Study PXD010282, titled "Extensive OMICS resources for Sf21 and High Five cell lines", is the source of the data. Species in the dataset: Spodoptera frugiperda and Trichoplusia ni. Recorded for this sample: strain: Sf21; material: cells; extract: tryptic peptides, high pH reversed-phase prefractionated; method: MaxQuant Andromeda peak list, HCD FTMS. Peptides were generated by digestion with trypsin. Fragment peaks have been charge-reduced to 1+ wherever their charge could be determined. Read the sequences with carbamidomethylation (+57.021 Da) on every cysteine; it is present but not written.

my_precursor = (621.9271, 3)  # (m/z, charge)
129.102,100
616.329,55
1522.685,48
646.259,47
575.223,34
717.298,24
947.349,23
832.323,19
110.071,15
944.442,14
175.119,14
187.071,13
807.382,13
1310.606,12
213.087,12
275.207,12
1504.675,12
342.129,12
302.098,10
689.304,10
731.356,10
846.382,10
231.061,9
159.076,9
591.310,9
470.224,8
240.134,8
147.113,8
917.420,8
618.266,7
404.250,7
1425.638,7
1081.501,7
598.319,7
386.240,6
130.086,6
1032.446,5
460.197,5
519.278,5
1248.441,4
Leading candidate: MRGDDAADDADDPDEKK [confident, 99%]
Calculated monoisotopic mass: 1862.7588 Da | Mass error: +0.3 ppm | Intensity explained: 75% | Precursor neutral mass: 1862.759 Da
Ions assigned: y1-H2O 129.10 | y5 616.33 | b6 646.26 | b5 575.22 | b7 717.30 | b9 947.35 | b8 832.32 | DA internal 187.07 | DP internal 213.09 | y2 275.21 | PDE internal 342.13 | DDA internal 302.10 | a7 689.30 | y6 731.36 | y7 846.38 | DD internal 231.06 | DA-CO internal 159.08 | PDEK internal 470.22 | y1 147.11 | y8 917.42 | a6 618.27 | y3 404.25 | y5-H2O 598.32 | y3-H2O 386.24 | y1-NH3 130.09 | y9 1032.45 | b4 460.20 | y4 519.28 | b12 1248.44